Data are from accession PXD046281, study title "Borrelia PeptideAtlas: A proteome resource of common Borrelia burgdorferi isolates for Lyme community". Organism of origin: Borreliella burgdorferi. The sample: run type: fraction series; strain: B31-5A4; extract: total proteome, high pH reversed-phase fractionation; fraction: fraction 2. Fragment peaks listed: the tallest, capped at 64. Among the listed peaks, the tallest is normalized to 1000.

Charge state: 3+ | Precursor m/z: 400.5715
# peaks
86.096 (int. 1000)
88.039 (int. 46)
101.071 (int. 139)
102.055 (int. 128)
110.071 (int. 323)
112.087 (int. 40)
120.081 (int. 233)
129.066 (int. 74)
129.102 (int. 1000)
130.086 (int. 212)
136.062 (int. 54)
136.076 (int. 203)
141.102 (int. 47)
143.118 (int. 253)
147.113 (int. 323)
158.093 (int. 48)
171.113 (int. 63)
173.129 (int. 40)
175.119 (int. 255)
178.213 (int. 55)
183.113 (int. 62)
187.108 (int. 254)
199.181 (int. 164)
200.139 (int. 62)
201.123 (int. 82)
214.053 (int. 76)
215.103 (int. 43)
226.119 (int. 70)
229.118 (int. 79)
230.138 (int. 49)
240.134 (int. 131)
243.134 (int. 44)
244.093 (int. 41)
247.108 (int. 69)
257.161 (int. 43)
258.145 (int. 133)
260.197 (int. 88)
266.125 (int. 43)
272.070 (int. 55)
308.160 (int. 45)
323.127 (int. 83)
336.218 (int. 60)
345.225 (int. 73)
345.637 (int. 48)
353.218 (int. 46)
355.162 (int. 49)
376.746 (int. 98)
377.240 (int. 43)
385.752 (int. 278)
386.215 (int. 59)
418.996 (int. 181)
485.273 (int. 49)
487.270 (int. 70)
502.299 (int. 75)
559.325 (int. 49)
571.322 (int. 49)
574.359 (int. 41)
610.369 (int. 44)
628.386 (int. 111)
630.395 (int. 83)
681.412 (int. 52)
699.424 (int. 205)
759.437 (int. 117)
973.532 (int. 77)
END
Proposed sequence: LIN[+0.9840]VEKNLQK
Confidence: near certain, 99%
Modified residues: deamidation on N3
Molecular formula: C53H94N14O17
Calculated monoisotopic mass: 1198.6921 Da
Matched intensity: 44%
Bonds covered: 5 of 9
Order not fixed by the main ion series: N3-V4, N7-Q9
Matched peaks:
86.096	immonium L/I
101.071	immonium Q
102.055	immonium E
129.102	y1-H2O
130.086	y1-NH3
147.113	y1
199.181	a2
257.161	y2-H2O
258.145	y2-NH3
485.273	y4-NH3
487.270	y8^2
502.299	y4
630.395	y5
759.437	y6
973.532	y8